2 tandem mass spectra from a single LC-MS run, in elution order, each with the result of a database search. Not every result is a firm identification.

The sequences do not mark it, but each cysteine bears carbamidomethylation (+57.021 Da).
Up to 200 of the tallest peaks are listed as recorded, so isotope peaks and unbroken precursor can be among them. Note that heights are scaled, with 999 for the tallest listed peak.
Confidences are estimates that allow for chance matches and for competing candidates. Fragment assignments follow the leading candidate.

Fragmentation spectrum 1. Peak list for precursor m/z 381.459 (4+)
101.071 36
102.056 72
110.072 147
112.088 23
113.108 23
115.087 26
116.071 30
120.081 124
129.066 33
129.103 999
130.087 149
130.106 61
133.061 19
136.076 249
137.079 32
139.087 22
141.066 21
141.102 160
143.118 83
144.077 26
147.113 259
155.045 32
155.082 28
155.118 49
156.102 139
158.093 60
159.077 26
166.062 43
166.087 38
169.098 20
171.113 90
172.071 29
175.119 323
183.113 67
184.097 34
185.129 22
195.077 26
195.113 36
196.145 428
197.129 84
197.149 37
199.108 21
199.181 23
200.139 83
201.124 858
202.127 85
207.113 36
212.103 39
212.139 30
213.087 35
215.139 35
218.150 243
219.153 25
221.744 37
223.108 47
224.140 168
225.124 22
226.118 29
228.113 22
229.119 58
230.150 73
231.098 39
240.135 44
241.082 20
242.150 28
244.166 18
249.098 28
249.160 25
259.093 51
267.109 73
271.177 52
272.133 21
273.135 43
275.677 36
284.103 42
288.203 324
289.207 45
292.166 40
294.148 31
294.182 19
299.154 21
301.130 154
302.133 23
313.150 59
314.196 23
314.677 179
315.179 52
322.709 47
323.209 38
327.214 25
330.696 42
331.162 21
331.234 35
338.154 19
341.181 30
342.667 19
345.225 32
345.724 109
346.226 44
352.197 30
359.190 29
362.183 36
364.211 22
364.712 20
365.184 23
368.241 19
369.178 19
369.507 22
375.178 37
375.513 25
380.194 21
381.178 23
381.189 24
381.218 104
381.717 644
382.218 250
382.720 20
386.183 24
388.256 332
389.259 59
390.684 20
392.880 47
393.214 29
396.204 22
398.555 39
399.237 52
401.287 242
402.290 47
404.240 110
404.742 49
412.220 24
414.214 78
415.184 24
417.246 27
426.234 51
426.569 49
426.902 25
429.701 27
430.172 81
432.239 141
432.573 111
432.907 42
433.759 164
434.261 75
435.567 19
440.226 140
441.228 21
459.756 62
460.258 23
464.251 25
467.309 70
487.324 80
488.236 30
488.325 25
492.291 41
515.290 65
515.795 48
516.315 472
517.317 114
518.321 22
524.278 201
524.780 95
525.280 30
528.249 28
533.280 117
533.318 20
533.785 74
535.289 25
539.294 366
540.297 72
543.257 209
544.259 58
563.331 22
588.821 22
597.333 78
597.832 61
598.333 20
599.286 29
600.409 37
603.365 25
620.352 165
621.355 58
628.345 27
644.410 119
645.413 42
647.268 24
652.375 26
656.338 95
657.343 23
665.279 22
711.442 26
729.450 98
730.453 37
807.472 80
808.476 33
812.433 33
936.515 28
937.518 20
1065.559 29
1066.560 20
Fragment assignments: 175.119 [y1 +R] | 288.203 [y2 +L] | 401.287 [y3 +I] | 516.315 [y4 +D] | 644.410 [y5 +K] | 322.709 [y5 2+] | 807.472 [y6 +Y] | 404.240 [y6 2+] | 936.515 [y7 +E] | 1065.559 [y8 +E] | 533.280 [y8 2+] | 597.333 [y9 2+ +K] | 398.555 [y9 3+] | 432.239 [y10 3+ +T] | 229.119 [b2 +DI] | 158.093 [y1-NH3] | 271.177 [y2-NH3] | 314.196 [y5-NH3 2+] | 459.756 [y7-H2O 2+] | 524.278 [y8-H2O 2+] | 588.821 [y9-NH3 2+] | 201.124 [a2] | 341.181 [internal TKE-H2O] | 359.190 [internal TKE] | 488.236 [internal TKEE] | 102.056 [imm(E)] | 112.088 [imm(R-NH3)] | 136.076 [imm(Y)] | 137.079 [imm(Y) M+1] | 202.127 [a2 M+1] | 289.207 [y2 M+1] | 323.209 [y5 2+ M+1] | 402.290 [y3 M+1] | 404.742 [y6 2+ M+1] | 432.573 [y10 3+ M+1] | 432.907 [y10 3+ M+2] | 460.258 [y7-H2O 2+ M+1] | 517.317 [y4 M+1] | 518.321 [y4 M+2] | 524.780 [y8-H2O 2+ M+1] | 525.280 [y8-H2O 2+ M+2] | 533.785 [y8 2+ M+1] | 597.832 [y9 2+ M+1] | 598.333 [y9 2+ M+2] | 645.413 [y5 M+1] | 808.476 [y6 M+1] | 937.518 [y7 M+1] | 1066.560 [y8 M+1]
Top candidate: DITKEEYKDILR
Assignment confidence: 0.60
Competing matches: EVTKEEYKDILR (confidence 0.30)
The evidence is split between these peptides.

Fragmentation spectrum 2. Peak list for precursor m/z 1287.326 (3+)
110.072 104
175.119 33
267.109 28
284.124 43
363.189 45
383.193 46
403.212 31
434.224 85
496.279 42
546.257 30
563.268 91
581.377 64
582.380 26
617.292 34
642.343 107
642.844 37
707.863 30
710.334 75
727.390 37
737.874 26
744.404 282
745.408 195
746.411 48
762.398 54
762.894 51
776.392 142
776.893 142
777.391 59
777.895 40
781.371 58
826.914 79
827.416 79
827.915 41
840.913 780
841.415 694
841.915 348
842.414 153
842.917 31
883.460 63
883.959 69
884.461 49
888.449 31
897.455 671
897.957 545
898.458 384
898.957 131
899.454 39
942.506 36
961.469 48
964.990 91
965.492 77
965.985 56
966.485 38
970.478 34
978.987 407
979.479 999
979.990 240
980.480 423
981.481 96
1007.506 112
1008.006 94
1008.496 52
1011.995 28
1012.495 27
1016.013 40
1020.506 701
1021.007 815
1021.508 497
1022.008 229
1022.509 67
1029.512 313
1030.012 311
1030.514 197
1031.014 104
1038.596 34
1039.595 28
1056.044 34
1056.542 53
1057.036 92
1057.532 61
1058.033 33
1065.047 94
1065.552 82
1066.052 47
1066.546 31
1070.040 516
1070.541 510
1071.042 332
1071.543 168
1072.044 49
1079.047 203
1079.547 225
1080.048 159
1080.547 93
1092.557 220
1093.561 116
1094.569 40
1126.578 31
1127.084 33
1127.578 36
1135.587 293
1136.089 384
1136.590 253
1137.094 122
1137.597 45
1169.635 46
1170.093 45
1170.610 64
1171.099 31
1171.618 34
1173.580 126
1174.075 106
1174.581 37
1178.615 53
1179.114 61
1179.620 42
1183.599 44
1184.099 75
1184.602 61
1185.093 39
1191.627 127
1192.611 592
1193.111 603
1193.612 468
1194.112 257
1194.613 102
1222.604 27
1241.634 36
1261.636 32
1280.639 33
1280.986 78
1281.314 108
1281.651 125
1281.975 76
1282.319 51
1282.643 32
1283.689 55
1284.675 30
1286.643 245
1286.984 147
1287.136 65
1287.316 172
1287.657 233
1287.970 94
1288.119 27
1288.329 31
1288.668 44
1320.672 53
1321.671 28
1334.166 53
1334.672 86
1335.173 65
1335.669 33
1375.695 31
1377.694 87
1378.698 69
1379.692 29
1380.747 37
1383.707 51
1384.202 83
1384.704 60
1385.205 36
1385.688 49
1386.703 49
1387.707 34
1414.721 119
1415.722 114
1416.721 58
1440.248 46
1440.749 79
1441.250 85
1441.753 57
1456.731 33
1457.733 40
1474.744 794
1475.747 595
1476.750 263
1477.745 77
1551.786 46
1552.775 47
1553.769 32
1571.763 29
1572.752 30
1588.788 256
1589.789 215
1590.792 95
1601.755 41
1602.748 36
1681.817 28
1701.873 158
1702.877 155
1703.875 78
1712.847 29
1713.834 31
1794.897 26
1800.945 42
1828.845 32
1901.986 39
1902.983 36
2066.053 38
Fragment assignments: 363.189 [y3 +SEK] | 434.224 [y4 +A] | 563.268 [y5 +E] | 710.334 [y6 +F] | 781.371 [y7 +A] | 979.479 [y9 +PT] | 1092.557 [y10 +L] | 1191.627 [y11 +V] | 1320.672 [y12 +E] | 1377.694 [y13 +G] | 1474.744 [y14 +P] | 737.874 [y14 2+] | 1588.788 [y15 +N] | 1701.873 [y16 +L] | 1800.945 [y17 +V] | 1901.986 [y18 +T] | 961.469 [y9-H2O] | 1456.731 [y14-H2O] | 1571.763 [y15-NH3] | 1261.636 [b23-H2O 2+] | 1375.695 [b25-H2O 2+] | 1287.316 [precursor 3+] | 284.124 [internal PGE] | 383.193 [internal PGEV] | 496.279 [internal PGEVL] | 546.257 [internal PTAFE] | 617.292 [internal PTAFEA] | 110.072 [imm(H)] | 980.480 [y9 M+1] | 981.481 [y9 M+2] | 1093.561 [y10 M+1] | 1094.569 [y10 M+2] | 1287.657 [precursor 3+ M+1] | 1321.671 [y12 M+1] | 1378.698 [y13 M+1] | 1379.692 [y13 M+2] | 1457.733 [y14-H2O M+1] | 1475.747 [y14 M+1] | 1476.750 [y14 M+2] | 1477.745 [y14 M+3] | 1589.789 [y15 M+1] | 1590.792 [y15 M+2] | 1702.877 [y16 M+1] | 1703.875 [y16 M+2] | 1902.983 [y18 M+1]
Top candidate: (+42.01)-LGTIRPSSSVMNMHEIYTVLNPGEVLPTAFEASEK
Assignment confidence: 0.90

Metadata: Origin (species): Homo sapiens. Sample details: material: bladder tissue; method: LC-MS/MS, Q Exactive HF. Protein cleavage by trypsin. Ions fragmented via HCD.